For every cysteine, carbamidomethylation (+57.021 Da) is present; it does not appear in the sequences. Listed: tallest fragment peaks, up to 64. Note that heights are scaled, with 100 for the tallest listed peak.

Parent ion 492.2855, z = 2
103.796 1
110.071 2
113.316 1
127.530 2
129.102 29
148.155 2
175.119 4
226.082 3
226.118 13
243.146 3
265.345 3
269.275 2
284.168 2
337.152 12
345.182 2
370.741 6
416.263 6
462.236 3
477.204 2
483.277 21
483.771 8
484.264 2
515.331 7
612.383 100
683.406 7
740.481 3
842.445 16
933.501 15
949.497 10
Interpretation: ENKPVVAAR
Probability correct: 99%
Also possible: -
Mods: none | Formula: C42H74N14O13 | Calculated mass: 982.5560 Da | Error: +0.5 ppm | Bond coverage: 5 of 8 | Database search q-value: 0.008 | Precursor neutral mass: 982.556 Da | Residues the ladder does not order: E1-N2, V6-A8
Peak annotations:
m/z 175.12: y1+
m/z 416.26: y4+
m/z 515.33: y5+
m/z 612.38: y6+
m/z 740.48: y7+
m/z 370.74: y7++
m/z 226.08: b2-H2O+
m/z 226.12: b4-H2O++
m/z 483.28: parent-H2O++
m/z 483.77: parent-NH3++
m/z 243.15: internal NK

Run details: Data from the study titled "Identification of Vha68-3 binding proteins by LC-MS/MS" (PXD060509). The material is from Drosophila melanogaster. Recorded for this sample: strain: S2 cell line; material: cells; extract: anti-HA immunoprecipitate, in-gel digest. The digesting enzyme was trypsin. Instrument = Orbitrap Fusion Lumos. The peak lists were processed by MaxQuant, which moves fragments of known charge to their 1+ m/z.